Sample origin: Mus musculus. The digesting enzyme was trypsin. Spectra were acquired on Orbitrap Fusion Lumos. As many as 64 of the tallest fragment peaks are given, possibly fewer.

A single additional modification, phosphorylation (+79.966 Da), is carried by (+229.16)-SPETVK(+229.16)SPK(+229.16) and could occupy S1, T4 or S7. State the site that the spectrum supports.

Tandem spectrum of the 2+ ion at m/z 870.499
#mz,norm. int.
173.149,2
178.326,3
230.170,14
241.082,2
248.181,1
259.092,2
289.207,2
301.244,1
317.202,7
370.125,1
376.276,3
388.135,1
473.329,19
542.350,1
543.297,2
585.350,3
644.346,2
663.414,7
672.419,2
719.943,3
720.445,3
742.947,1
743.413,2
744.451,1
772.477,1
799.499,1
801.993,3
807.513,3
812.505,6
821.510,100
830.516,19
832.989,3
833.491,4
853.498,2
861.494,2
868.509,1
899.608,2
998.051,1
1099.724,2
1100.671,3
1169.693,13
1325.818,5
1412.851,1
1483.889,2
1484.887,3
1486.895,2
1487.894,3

The modification is located at S7, i.e. (+229.16)-SPETVK(+229.16)S(+79.97)PK(+229.16). A fit to b4 at 644.346, b5 at 743.413 and b6 at 1100.671 is obtained with S7 and not with T4. Placement on S7 fits b1 at 317.202, b4 at 644.346 and b6 at 1100.671; placement on S1 does not.

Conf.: 0.99
Ions assigned: {"230.170": "whole tag", "289.207": "a1", "317.202": "b1", "376.276": "y1", "473.329": "y2", "542.350": "y3-98", "543.297": "b3", "585.350": "b7-98^2+", "644.346": "b4", "663.414": "y8-98^2+", "743.413": "b5", "821.510": "parent-98^2+", "861.494": "parent-18^2+", "899.608": "y4-98", "1099.724": "y6-98", "1100.671": "b6", "1169.693": "b7-98", "1325.818": "y8-98"}